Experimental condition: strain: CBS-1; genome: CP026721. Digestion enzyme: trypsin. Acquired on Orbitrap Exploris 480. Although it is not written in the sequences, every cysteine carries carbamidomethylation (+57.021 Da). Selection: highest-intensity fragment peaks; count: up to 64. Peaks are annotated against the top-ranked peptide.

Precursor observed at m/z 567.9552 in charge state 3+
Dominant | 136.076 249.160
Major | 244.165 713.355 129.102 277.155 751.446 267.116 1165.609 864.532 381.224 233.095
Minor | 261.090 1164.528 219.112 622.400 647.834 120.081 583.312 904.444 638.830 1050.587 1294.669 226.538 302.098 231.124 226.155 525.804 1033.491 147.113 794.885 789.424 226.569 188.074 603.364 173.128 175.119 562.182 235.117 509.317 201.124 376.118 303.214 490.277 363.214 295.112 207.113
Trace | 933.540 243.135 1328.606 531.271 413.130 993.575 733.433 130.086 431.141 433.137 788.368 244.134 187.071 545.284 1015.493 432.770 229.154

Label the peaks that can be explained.
147.113 [y1 +K]; 244.165 [y2 +P]; 381.224 [y3 +H]; 509.317 [y4 +K]; 622.400 [y5 +L]; 751.446 [y6 +E]; 864.532 [y7 +I]; 432.770 [y7 2+]; 993.575 [y8 +E]; 1050.587 [y9 +G]; 525.804 [y9 2+]; 1165.609 [y10 +D]; 583.312 [y10 2+]; 1294.669 [y11 +E]; 647.834 [y11 2+]; 713.355 [y12 2+ +M]; 794.885 [y13 2+ +Y]; 277.155 [b2 +LY]; 129.102 [y1-H2O]; 130.086 [y1-NH3]; 226.155 [y2-H2O]; 363.214 [y3-H2O]; 733.433 [y6-H2O]; 638.830 [y11-H2O 2+]; 249.160 [a2]; 187.071 [GE internal]; 233.095 [ME-CO internal]; 235.117 [HP internal]; 243.135 [EI internal]; 261.090 [ME internal]; 267.116 [YM-CO internal]; 295.112 [YM internal]; 302.098 [EDG internal]; 376.118 [MED internal]; 431.141 [EDGE internal]; 433.137 [MEDG internal]; 136.076 [Y immonium]

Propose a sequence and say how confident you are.
1. LYMEDGEIELKHPK, 99%

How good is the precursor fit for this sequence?
By calculation the m/z is 567.9554, which means an error of -0.3 ppm.